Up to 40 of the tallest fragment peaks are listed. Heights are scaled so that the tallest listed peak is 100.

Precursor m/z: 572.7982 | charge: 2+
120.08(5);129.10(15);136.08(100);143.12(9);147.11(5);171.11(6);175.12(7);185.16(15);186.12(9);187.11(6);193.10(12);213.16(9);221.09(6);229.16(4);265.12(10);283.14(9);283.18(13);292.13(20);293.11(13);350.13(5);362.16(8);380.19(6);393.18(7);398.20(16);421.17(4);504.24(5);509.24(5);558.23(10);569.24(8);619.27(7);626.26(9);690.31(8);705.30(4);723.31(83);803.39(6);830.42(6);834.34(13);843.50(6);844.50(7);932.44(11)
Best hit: VLELAN[+0.9840]EEAR
Estimated probability: 90%
Lower-ranked matches: none
Modifications: deamidation on N6 | Theoretical neutral mass: 1143.5772 Da | Measured neutral mass: 1143.582 Da | Order not fixed by the main ion series: V1-L2, E7-A9
Fragment assignments: 185.16 is a(2), 932.44 is y(8), 213.16 is b(2), 690.31 is y(6), 175.12 is y(1), 619.27 is y(5), 803.39 is y(7), 504.24 is y(4)

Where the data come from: The sample was taken from Moorella thermoacetica ATCC 39073. Recorded for this sample: strain: ATCC 39073. Cleavage enzyme: trypsin. Instrument: Orbitrap Fusion Lumos (fragmentation by HCD).